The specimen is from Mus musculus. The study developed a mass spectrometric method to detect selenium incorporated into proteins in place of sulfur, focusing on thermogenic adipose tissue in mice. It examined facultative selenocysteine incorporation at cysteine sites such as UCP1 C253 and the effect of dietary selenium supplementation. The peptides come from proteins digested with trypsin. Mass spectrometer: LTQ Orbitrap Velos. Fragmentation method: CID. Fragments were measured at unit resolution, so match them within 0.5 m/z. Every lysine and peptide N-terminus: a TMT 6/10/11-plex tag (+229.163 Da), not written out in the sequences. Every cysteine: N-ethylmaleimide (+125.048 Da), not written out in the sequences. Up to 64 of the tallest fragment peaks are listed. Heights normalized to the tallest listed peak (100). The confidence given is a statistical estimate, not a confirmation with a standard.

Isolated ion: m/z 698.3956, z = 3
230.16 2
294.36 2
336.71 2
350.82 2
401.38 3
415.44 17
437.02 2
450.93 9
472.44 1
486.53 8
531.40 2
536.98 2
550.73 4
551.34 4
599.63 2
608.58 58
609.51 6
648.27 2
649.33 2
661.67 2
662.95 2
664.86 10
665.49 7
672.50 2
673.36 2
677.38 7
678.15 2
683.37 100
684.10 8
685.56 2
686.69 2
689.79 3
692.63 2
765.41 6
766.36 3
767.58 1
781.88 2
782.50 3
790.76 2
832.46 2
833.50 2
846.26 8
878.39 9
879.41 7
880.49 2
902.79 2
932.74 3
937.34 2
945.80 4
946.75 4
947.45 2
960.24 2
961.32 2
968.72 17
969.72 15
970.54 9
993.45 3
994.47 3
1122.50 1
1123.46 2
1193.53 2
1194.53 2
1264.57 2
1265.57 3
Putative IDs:
- KLEAAEDIAYQLS(fo)R | very likely
Explained intensity: 62% | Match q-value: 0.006
Fragment annotation: b2-NH3 (683.37), b7++ (608.58), b3++ (415.44), b8++ (664.86), y7 (878.39), b4++ (450.93), b5++ (486.53), b11++ (846.26), y5-NH3 (677.38), y6 (765.41), y6 13C (766.36), y8 (993.45), b13++ (960.24), b2++ (350.82), b1++ (294.36), b10++ (781.88), y10 (1193.53), y11 (1264.57), y10 13C (1194.53), y9 (1122.50)